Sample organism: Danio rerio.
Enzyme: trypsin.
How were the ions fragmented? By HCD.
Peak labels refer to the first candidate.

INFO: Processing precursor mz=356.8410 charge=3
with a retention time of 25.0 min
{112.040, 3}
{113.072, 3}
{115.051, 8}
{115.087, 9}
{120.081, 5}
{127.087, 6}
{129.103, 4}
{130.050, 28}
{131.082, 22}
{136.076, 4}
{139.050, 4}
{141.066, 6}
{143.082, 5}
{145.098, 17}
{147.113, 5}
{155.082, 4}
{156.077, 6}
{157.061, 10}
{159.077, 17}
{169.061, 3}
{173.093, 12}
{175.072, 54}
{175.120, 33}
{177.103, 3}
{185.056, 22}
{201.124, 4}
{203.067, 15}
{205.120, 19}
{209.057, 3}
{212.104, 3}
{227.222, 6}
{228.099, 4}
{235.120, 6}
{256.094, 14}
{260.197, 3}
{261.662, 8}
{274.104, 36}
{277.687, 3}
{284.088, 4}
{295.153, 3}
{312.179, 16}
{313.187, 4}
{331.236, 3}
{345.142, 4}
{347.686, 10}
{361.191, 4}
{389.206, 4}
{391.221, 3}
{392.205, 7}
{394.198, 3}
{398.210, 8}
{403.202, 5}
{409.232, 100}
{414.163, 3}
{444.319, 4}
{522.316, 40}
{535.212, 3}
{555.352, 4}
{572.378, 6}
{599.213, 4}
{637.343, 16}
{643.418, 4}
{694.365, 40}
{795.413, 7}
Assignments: y1 +R at 175.120; y2 +H at 312.179; y3 +P at 409.232; y3++ at 205.120; y4 +L at 522.316; y4++ at 261.662; y5 +D at 637.343; y6 +G at 694.365; y6++ at 347.686; y7 +T at 795.413; y7++ at 398.210; b2 +DS at 203.067; b3 +A at 274.104; y2-NH3 at 295.153; y3-H2O at 391.221; y3-NH3 at 392.205; y7-H2O++ at 389.206; b2-H2O at 185.056; b3-H2O at 256.094; b5-H2O at 414.163; a2 at 175.072; internal-SA-CO at 131.082; internal-SA-H2O at 141.066; internal-AT-CO at 145.098; internal-AT-H2O at 155.082; internal-SA at 159.077; internal-AT at 173.093; internal-PH at 235.120; internal-ATGD at 345.142
First choice: DSATGDLPHR
How sure: high, 99%
Modified residues: none | Mass error: +1.5 ppm | Share of listed intensity explained: 75% | Backbone bonds with an ion: 8 of 9 | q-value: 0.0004 | Protein: Protein ERGIC-53 precursor (lman1, A0AB13A3S9) | Location: 28-37 | Species: Danio rerio | Specificity: one end was not made by the enzyme